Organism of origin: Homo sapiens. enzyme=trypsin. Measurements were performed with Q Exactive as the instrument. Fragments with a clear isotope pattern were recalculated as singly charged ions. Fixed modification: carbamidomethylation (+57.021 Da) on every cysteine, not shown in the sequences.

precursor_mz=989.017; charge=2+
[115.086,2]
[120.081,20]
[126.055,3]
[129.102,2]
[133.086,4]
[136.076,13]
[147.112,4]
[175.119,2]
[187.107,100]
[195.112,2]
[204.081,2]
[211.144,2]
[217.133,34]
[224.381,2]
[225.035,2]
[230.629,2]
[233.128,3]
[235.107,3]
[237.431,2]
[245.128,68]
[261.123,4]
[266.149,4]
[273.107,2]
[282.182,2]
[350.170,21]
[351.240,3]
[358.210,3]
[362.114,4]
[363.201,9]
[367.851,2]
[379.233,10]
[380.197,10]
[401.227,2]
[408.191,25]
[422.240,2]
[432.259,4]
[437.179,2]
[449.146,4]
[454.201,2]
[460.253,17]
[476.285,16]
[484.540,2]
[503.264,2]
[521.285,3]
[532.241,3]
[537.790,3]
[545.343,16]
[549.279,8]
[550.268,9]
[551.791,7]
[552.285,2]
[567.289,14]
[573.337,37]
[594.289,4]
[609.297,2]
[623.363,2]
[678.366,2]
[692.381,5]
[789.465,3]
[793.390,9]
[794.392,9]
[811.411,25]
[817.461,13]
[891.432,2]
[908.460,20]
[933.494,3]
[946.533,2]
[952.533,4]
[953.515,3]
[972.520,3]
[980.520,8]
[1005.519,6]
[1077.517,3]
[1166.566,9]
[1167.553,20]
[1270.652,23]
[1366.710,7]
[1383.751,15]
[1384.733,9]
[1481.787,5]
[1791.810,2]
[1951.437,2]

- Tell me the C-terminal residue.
  The residue is alanine (A).

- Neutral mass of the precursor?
  1976.019 Da, the result of (m/z minus 1.00728) times 2.

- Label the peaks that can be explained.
  120.081: Imm-F | 136.076: Imm-Y | 187.107: y2 | 195.112: int PP | 211.144: int LP | 217.133: int PF-CO | 233.128: int YP-CO | 245.128: int PF | 261.123: int YP | 266.149: int PPA | 282.182: int PAL | 350.170: y3 | 358.210: int LPF | 363.201: int PPPA | 379.233: int PPAL | 408.191: int PFY | 437.179: b4-NH3 | 454.201: b4 | 460.253: int PPPPA | 476.285: int PPPAL | 503.264: b9++ | 549.279: b5-H2O | 550.268: b5-NH3 | 551.791: b10++ | 567.289: b5 | 573.337: int PPPPAL | 594.289: y5 | 692.381: b13++ | 793.390: b7-H2O | 794.392: b7-NH3 | 811.411: b7 | 891.432: b8-NH3 | 908.460: b8 | 972.520: y9 | 980.520: precursor-NH3++ | 1005.519: b9 | 1270.652: b12 | 1366.710: b13-NH3 | 1383.751: b13

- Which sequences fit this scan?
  {"QSHTLPFPPPPALPFYPA": 0.99}